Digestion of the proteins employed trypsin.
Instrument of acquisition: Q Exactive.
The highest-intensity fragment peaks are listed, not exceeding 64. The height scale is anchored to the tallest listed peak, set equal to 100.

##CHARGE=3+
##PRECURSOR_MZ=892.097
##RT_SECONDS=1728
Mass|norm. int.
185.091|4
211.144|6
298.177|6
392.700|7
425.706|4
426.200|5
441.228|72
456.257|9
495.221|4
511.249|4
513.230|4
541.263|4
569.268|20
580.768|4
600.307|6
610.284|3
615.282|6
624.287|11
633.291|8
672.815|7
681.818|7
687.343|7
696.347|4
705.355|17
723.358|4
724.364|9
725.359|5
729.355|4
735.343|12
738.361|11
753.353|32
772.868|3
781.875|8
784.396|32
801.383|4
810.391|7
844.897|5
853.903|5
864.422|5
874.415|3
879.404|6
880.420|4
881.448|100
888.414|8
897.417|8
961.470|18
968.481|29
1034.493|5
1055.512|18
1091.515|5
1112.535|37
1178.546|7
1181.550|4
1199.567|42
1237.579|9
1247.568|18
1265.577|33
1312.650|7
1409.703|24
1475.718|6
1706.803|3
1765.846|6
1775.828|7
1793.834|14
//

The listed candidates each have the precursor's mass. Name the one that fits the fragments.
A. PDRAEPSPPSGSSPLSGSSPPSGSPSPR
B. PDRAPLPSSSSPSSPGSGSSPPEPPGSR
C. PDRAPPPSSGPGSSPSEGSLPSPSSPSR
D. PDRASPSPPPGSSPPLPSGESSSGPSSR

Answer: A, PDRAEPSPPSGSSPLSGSSPPSGSPSPR. Matched b and y ions: 33 for A, 1 for B, 1 for C and 3 for D.

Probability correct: 99%
Fragment assignments: 185.09 (a_2); 211.14 (internal PL); 298.18 (internal SPL); 392.70 (y_8^2+); 425.71 (b_8^2+); 426.20 (internal PPSGS); 441.23 (y_9^2+); 456.26 (y_4); 513.23 (internal PPSGSS); 569.27 (b_5); 580.77 (b_12-H2O^2+); 600.31 (y_6); 624.29 (b_13-H2O^2+); 633.29 (b_13^2+); 672.82 (b_14-H2O^2+); 681.82 (b_14^2+); 687.34 (y_7); 696.35 (y_15-H2O^2+); 705.36 (y_15^2+); 725.36 (a_7); 729.36 (b_15-H2O^2+); 735.34 (b_7-H2O); 738.36 (b_15^2+); 753.35 (b_7); 772.87 (b_16-H2O^2+); 781.88 (b_16^2+); 784.40 (y_8); 801.38 (b_17-H2O^2+); 810.39 (b_17^2+); 844.90 (b_18-H2O^2+); 853.90 (b_18^2+); 864.42 (y_19^2+); 881.45 (y_9); 888.41 (b_19-H2O^2+); 897.42 (b_19^2+); 961.47 (y_21^2+); 968.48 (y_10); 1034.49 (b_10); 1055.51 (y_11); 1091.52 (b_11); 1112.54 (y_12); 1178.55 (b_12); 1181.55 (y_13-H2O); 1199.57 (y_13); 1237.58 (a_13); 1247.57 (b_13-H2O); 1265.58 (b_13); 1312.65 (y_14); 1409.70 (y_15); 1475.72 (b_15); 1706.80 (b_18); 1765.85 (a_19); 1775.83 (b_19-H2O); 1793.83 (b_19)